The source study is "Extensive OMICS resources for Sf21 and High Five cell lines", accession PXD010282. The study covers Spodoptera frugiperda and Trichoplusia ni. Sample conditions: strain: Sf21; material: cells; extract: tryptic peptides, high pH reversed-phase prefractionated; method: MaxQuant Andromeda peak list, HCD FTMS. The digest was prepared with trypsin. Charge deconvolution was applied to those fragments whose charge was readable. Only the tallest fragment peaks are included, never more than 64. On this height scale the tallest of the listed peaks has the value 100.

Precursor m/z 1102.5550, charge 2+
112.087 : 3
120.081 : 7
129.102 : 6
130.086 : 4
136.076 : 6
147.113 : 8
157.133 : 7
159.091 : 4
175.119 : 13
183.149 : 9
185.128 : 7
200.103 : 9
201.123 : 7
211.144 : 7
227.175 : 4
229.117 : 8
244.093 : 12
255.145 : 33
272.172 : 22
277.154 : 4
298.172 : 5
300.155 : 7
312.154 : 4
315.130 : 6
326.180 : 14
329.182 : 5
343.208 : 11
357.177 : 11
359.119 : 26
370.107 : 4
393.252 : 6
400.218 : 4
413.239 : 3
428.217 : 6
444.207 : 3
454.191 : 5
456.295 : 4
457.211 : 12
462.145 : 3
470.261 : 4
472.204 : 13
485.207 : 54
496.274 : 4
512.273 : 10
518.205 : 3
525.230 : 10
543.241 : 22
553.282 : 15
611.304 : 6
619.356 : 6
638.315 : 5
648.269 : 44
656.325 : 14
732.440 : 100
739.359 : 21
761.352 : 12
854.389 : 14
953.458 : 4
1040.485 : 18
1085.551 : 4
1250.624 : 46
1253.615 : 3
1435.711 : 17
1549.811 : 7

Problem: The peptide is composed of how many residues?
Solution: Residue count: 20.

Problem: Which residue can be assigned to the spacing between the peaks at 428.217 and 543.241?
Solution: Observed 115.024, residue mass 115.027, matched to aspartate (D).

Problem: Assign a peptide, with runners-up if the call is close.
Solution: ALDGADILGQPISVDWC(cam)FVK (confidence 99%)

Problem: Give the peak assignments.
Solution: 120.08 immonium F, 129.10 y1-H2O, 130.09 y1-NH3, 147.11 y1, 157.13 a2, 159.09 immonium W, 185.13 b2, 244.09 int DGA, 300.16 b3, 329.18 a4, 357.18 b4, 359.12 int DGAD, 393.25 y3, 400.22 a5, 413.24 int ADIL, 428.22 b5, 462.15 int DWC(cam), 512.27 int PISVD, 525.23 b6-H2O, 543.24 b6, 553.28 y4, 638.32 b7-H2O, 656.33 b7, 739.36 y5, 854.39 y6, 953.46 y7, 1040.49 y8, 1250.62 y10, 1435.71 y12

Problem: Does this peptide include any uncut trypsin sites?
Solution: No missed sites.

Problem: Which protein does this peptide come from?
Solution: RNA-binding protein 8A (LOC118279860, A0A2H1W6J9, Spodoptera frugiperda), residues 137 to 156.

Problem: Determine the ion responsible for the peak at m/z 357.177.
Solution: The ion b4 gives the peak at m/z 357.177; it corresponds to the first 4 residues (ALDG), charge 1+.